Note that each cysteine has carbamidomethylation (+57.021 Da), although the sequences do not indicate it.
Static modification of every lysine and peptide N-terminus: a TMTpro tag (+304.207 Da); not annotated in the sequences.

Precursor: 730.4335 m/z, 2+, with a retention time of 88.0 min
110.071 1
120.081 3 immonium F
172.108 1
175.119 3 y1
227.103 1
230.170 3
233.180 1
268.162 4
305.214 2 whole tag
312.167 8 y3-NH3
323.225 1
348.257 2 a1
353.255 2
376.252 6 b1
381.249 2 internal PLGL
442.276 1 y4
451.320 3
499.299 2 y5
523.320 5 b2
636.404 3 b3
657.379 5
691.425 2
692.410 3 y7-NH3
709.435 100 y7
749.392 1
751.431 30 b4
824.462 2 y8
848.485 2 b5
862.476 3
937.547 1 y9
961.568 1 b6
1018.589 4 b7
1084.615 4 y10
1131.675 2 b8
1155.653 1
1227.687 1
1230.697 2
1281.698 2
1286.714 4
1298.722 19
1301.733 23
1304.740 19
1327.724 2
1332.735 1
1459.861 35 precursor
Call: AFIDPLGLPGR
Est. probability: 0.99
Share of listed intensity explained: 68%
Backbone bonds with an ion: 9 of 10
Residues whose order the peaks leave open: P9-G10

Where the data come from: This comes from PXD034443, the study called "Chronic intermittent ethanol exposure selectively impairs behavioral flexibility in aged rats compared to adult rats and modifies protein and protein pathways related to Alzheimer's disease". Sample origin: Rattus norvegicus. Conditions of this sample: material: hippocampus; time: young adult (8 weeks old at start); tmt mix: ethanol gavage and water gavage rats; fraction: 12. Digestion protease: trypsin. Instrument | Q Exactive HF.